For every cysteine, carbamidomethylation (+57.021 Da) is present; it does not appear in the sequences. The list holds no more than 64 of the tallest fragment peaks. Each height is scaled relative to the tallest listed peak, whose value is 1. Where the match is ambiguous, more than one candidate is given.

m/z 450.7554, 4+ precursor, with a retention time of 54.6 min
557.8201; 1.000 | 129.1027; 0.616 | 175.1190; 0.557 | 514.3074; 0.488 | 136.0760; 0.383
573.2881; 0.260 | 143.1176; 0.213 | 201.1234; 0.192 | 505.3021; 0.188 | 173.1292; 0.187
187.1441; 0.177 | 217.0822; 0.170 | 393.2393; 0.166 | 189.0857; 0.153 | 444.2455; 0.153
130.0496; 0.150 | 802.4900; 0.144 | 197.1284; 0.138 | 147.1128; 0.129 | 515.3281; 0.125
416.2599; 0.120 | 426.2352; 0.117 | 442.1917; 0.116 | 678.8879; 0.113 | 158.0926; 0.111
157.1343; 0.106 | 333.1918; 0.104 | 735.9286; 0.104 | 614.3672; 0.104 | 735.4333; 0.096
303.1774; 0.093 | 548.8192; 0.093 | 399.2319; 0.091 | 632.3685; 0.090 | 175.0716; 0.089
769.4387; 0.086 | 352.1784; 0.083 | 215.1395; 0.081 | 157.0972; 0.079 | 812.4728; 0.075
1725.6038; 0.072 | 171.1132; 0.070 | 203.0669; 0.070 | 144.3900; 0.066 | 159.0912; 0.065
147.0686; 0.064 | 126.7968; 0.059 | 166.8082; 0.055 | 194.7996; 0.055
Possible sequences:
- N[Deamidated]SKIEISELNRVIQR (prob. 0.98)
Modifications: deamidation on N1; Elemental formula: C76H134N24O26; Monoisotopic mass: 1798.9901 Da; Mass error: +1.3 ppm; Intensity explained: 60%; Backbone bonds with an ion: 11 of 14; Stretches of unproven order: N1-S2, E8-L9, N10-R11
Fragment matches: 175.1190 -> y1, 303.1774 -> y2, 416.2599 -> y3, 515.3281 -> y4, 393.2393 -> y6++, 514.3074 -> y8++, 557.8201 -> y9++, 614.3672 -> y10++, 678.8879 -> y11++, 735.4333 -> y12++, 203.0669 -> b2, 444.2455 -> b4, 573.2881 -> b5, 158.0926 -> y1-NH3, 399.2319 -> y3-NH3, 505.3021 -> y8-H2O++, 548.8192 -> y9-H2O++, 426.2352 -> b4-H2O, 175.0716 -> a2, 173.1292 -> int IS-CO, 189.0857 -> int SE-CO, 201.1234 -> int IS, 217.0822 -> int SE, 735.9286 -> y12++ iso1

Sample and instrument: Species: Arabidopsis thaliana. Recorded for this sample: treatment: bait: anti-FLAG immunoprecipitation; extract: anti-FLAG immunoprecipitate. Proteins were digested with trypsin. The peptide ions were fragmented by HCD; the mass spectrometer was Q Exactive.